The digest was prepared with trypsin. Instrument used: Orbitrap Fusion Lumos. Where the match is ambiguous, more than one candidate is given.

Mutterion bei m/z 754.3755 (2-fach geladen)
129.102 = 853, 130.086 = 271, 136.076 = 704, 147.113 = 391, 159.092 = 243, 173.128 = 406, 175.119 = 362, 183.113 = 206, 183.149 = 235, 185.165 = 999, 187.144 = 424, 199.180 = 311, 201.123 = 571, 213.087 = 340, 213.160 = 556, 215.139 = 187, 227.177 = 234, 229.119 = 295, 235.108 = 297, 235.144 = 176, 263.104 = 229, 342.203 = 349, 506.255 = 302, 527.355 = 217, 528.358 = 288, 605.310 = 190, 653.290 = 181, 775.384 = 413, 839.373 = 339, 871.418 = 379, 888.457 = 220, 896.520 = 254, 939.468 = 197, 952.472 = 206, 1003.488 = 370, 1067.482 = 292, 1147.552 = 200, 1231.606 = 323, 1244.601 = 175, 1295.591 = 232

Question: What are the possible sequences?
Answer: LVEVDLWM[Oxidation]SGGGTK
Match confidence: 99%

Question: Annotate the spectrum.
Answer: y1-H2O at 129.10; y1-NH3 at 130.09; y1 at 147.11; Imm-W at 159.09; a2 at 185.17; b2 at 213.16; b3 at 342.20; y6 at 506.26; y7 at 653.29; y8 at 839.37; y9-CH4SO at 888.46; y10-CH4SO at 1003.49; y10 at 1067.48; y12 at 1295.59

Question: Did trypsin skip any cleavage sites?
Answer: No, none.

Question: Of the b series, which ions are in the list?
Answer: b2 and b3.

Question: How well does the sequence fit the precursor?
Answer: The deviation from the calculated m/z of 754.3767 is -1.6 ppm.

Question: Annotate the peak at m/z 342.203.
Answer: That peak, m/z 342.203, is b3: the first 3 residues (LVE), charge 1+.